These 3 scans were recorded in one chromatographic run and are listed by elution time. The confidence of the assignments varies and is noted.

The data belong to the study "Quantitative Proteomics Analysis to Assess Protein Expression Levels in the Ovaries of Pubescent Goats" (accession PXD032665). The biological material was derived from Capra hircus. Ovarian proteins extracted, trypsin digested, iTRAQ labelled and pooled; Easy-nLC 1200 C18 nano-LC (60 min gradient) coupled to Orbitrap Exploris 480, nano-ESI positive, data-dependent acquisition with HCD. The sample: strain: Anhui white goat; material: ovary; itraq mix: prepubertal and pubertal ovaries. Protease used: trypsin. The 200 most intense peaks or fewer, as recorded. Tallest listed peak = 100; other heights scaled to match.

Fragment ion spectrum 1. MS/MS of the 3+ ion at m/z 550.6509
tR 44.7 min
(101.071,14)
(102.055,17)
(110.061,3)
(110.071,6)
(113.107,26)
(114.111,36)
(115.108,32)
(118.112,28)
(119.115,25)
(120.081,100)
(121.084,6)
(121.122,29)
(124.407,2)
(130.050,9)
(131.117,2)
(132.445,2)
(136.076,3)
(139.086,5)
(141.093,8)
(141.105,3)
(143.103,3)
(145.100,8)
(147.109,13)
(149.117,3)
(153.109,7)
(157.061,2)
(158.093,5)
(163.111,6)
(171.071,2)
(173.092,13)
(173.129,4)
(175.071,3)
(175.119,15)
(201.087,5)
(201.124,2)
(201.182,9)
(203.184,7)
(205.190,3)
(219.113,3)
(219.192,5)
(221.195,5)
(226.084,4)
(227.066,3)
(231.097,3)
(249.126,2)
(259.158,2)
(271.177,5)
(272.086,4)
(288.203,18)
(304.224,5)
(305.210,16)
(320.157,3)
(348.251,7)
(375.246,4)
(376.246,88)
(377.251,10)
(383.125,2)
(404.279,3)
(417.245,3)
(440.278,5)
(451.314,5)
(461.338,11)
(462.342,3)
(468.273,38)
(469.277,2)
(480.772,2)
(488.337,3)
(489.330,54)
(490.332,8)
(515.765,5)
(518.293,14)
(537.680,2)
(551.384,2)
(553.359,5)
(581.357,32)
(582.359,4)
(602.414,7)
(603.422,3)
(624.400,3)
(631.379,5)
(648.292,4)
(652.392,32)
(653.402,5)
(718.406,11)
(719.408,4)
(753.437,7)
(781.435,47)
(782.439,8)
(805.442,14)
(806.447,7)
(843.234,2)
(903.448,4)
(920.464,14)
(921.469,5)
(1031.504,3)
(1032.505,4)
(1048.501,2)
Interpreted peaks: b1 = 376.25 | b2 = 489.33 | reporter ion = 114.11 | reporter ion = 115.11 | reporter ion = 121.12 | reporter ion = 118.11 | reporter ion = 113.11 | reporter ion = 119.12 | y2 = 288.20 | imm(E) = 102.06 | tag ion = 305.21 | y1 = 175.12 | y8 = 920.46 | imm(Q) = 101.07 | y7 = 805.44 | y4 = 518.29 | y6 = 718.41 | a2 = 461.34 | b1+i = 377.25 | b2+i = 490.33 | b3 = 602.41 | y7+i = 806.45 | a1 = 348.25 | y1-NH3 = 158.09 | y5 = 631.38 | y9-H2O^2 = 515.77 | y2-NH3 = 271.18 | y8+i = 921.47 | y6+i = 719.41 | SL-CO internal = 173.13 | y8-NH3 = 903.45 | y9-NH3+i = 1032.51 | b3+i = 603.42 | a2+i = 462.34 | y3 = 417.25 | y9-NH3 = 1031.50 | TE internal = 231.10 | SS internal = 175.07 | SL internal = 201.12 | SS-H2O internal = 157.06
Sequences that fit: {"(+304.21)-ALLQN(+0.98)SSLTELR": "90%"}
Modified residues: an iTRAQ 8-plex tag on the N-terminus and deamidation on N5
Chemical formula: C64[13C]7H124N19[15N]O24
Measured neutral mass: 1648.931 Da

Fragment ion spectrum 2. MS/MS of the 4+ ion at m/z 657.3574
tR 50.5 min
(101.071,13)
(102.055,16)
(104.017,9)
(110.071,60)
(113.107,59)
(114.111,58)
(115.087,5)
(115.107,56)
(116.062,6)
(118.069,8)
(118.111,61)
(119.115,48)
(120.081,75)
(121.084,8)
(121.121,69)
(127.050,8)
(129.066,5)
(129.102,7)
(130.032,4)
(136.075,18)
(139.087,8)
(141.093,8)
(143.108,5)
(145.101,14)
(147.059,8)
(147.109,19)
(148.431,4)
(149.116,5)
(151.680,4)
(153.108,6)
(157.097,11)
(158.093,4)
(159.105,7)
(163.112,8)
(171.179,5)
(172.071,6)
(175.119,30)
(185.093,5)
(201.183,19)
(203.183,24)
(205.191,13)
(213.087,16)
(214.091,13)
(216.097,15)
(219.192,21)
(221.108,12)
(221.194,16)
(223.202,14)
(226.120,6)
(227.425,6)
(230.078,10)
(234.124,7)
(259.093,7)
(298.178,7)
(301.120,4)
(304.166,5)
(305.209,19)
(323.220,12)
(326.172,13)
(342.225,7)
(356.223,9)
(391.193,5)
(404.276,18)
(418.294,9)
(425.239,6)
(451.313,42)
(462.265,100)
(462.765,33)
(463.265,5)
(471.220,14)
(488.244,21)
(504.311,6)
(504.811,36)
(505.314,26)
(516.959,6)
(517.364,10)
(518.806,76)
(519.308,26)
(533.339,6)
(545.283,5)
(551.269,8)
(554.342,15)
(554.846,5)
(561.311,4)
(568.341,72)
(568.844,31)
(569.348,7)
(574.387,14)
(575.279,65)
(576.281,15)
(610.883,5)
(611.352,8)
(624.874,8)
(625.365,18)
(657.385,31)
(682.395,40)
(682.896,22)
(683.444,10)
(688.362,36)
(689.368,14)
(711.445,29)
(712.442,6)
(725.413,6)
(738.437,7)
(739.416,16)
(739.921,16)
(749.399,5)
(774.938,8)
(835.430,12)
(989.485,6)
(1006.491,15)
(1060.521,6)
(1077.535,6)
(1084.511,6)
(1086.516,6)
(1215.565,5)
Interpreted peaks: b6^2 = 462.27 | b7^2 = 518.81 | b8^2 = 568.34 | reporter ion = 121.12 | y5 = 575.28 | reporter ion = 118.11 | imm(H) = 110.07 | reporter ion = 113.11 | reporter ion = 114.11 | reporter ion = 115.11 | reporter ion = 119.12 | b10^2 = 682.40 | y6 = 688.36 | b6^2+i = 462.77 | b8^2+i = 568.84 | y1 = 175.12 | b4 = 711.45 | b7^2+i = 519.31 | b10^2+i = 682.90 | y4 = 488.24 | b1 = 404.28 | b11^2+i = 739.92 | b11^2 = 739.42 | PD internal = 213.09 | imm(E) = 102.06 | y5+i = 576.28 | y9 = 1006.49 | b3 = 574.39 | y4-NH3 = 471.22 | y6+i = 689.37 | PDI internal = 326.17 | AG-CO internal = 101.07 | y7 = 835.43 | SP-CO internal = 157.10 | N(+0.98)N internal = 230.08 | a4 = 683.44 | b2 = 517.36 | b4^2 = 356.22 | b12^2 = 774.94 | b9^2 = 624.87 | ISP internal = 298.18 | b8^2+2i = 569.35 | y10 = 1077.54 | PDIV internal = 425.24 | GN internal = 172.07 | b4+i = 712.44 | b6^2+2i = 463.27 | y2 = 304.17 | SP internal = 185.09 | y3 = 391.19 | AG internal = 129.07 | y1-NH3 = 158.09
Sequences that fit: {"(+304.21)-VLGHPDIVIN(+0.98)NAAGNFISPSER isolated at M+1": "80%", "(+304.21)-VLGHPDIVINN(+0.98)AAGNFISPSER isolated at M+1": "5%"}
Measured neutral mass: 2625.400 Da (M+1 peak)

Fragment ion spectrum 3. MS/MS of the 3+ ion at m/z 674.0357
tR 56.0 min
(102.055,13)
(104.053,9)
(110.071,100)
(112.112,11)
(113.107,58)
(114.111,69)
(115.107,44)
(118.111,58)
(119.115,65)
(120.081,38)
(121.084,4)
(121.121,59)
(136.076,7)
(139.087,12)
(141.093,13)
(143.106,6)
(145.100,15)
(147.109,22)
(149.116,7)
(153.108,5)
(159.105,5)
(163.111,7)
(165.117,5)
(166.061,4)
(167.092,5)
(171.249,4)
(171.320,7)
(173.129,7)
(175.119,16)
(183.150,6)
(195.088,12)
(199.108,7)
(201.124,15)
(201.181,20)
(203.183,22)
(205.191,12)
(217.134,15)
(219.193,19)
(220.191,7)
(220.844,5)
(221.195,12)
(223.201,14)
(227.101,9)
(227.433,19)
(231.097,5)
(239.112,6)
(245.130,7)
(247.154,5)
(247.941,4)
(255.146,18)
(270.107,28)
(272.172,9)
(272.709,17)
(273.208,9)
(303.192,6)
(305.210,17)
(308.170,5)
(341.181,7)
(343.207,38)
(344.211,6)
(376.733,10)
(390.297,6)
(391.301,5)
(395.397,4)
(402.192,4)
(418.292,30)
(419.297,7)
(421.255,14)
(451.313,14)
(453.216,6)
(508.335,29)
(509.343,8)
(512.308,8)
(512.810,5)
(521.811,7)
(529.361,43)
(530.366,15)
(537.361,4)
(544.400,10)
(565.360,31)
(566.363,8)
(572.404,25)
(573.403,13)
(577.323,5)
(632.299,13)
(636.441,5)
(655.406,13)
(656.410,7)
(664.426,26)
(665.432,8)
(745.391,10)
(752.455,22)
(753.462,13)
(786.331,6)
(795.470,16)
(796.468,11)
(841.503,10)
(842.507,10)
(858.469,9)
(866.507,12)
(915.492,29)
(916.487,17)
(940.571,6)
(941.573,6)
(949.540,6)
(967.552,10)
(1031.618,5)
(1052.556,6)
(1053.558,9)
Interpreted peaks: imm(H) = 110.07 | reporter ion = 114.11 | reporter ion = 119.12 | reporter ion = 121.12 | reporter ion = 113.11 | reporter ion = 118.11 | reporter ion = 115.11 | y3 = 343.21 | b2 = 565.36 | b1 = 418.29 | y9 = 915.49 | b3 = 664.43 | y2-NH3 = 255.15 | tag ion = 305.21 | b4 = 795.47 | y1 = 175.12 | HGLL internal = 421.26 | y6 = 632.30 | b5 = 866.51 | b4+i = 796.47 | b6 = 967.55 | y7 = 745.39 | imm(M) = 104.05 | y2 = 272.17 | y8 = 858.47 | y10+i = 1053.56 | b2+i = 566.36 | b3+i = 665.43 | b1+i = 419.30 | y3+i = 344.21 | y10 = 1052.56 | b6-H2O = 949.54 | a1 = 390.30 | HGL internal = 308.17 | a3 = 636.44 | a2 = 537.36
Sequences that fit: {"(+304.21)-IFVMATHGLLSSDAPR isolated at M+1": "99%"}
Modified residues: an iTRAQ 8-plex tag on the N-terminus
Chemical formula: C83[13C]7H147N24[15N]O25S
Measured neutral mass: 2019.085 Da (M+1 peak)